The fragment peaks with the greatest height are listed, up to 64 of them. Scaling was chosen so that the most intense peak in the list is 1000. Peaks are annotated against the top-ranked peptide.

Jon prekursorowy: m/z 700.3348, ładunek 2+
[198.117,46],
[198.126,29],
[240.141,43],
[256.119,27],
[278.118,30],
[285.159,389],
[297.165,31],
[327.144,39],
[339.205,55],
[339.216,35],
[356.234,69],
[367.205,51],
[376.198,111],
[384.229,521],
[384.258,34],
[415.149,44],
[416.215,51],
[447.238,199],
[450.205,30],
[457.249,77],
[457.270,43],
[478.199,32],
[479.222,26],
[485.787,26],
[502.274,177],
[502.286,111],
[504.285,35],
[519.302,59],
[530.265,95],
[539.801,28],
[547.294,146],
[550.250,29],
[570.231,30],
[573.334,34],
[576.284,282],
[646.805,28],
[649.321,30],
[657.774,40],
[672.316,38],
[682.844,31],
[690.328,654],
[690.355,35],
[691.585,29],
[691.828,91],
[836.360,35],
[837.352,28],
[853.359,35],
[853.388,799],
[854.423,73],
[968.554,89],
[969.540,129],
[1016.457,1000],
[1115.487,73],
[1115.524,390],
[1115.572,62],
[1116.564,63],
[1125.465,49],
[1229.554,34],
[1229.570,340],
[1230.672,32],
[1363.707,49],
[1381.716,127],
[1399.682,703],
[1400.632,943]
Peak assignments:
m/z 278.118: int YN
m/z 285.159: b2
m/z 356.234: a3
m/z 367.205: b3-NH3
m/z 376.198: y4
m/z 384.229: b3
m/z 447.238: y5
m/z 478.199: int YNEA
m/z 519.302: a4
m/z 530.265: b4-NH3
m/z 547.294: b4
m/z 576.284: y6
m/z 672.316: y7-H2O
m/z 690.328: y7
m/z 691.828: parent-NH3^2
m/z 836.360: y8-NH3
m/z 853.388: y8
m/z 1016.457: y9
m/z 1115.524: y10
m/z 1229.570: y11
m/z 1399.682: parent
Likeliest peptide: [Carbamidomethyl]-INVYYNEASGGR (confidence 0.65)

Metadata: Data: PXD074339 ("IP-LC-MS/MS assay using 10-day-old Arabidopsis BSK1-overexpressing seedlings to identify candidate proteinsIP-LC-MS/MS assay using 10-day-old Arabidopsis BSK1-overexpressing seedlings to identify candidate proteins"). The sample under study is from Arabidopsis thaliana. Experimental condition: material: seedlings; time: 10 days; extract: anti-GFP immunoprecipitation. Proteolysis: trypsin. The spectra come from timsTOF Pro, and fragmentation was by CID.